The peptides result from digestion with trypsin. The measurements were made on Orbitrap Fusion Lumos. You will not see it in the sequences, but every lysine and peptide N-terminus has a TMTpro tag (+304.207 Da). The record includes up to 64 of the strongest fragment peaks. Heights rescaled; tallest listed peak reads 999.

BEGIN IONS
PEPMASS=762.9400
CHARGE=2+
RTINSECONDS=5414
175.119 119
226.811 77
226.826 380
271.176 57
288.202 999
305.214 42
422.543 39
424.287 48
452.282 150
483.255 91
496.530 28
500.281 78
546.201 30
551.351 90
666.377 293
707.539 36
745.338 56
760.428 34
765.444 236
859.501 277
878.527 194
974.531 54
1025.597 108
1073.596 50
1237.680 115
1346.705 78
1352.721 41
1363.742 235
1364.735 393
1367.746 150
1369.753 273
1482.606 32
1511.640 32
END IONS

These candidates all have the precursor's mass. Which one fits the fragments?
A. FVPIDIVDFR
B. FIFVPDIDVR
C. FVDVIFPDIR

C (FVDVIFPDIR).

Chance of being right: 99%
Fragment annotation: 175.119 = y1; 271.176 = y2-17; 288.202 = y2; 305.214 = whole tag; 424.287 = a1; 452.282 = b1; 483.255 = y4-17; 500.281 = y4; 551.351 = b2; 666.377 = b3; 760.428 = y6; 765.444 = b4; 859.501 = y7; 878.527 = b5; 974.531 = y8; 1025.597 = b6; 1073.596 = y9; 1237.680 = b8